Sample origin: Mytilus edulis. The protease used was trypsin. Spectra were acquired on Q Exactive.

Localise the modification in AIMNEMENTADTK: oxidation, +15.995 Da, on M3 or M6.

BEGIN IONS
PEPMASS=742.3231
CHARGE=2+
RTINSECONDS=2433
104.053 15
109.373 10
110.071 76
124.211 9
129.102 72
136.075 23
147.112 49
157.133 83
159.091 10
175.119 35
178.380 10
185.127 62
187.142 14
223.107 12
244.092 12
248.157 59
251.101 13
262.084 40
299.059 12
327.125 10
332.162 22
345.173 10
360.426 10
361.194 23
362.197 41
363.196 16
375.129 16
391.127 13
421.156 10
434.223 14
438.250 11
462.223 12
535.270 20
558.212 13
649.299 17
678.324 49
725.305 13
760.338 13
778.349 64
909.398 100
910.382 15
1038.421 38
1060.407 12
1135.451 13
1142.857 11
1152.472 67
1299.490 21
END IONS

The modification is on M3: AIM[Oxidation]NEMENTADTK. Fits M3, not M6: y8 at 909.398, y9 at 1038.421 and y10 at 1152.472.

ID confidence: 99%
Ions assigned:
  147.112 y1
  248.157 y2
  434.223 y4
  535.270 y5
  649.299 y6
  778.349 y7
  909.398 y8
  1038.421 y9
  1152.472 y10
  1299.490 y11
  185.127 b2
  332.162 b3
  129.102 y1-H2O
  345.173 y3-H2O
  760.338 y7-H2O
  1135.451 y10-NH3
  558.212 b5-NH3
  157.133 a2
  244.092 internal NE
  262.084 internal M[Oxidation]N
  375.129 internal NEM
  391.127 internal M[Oxidation]NE
  104.053 immonium M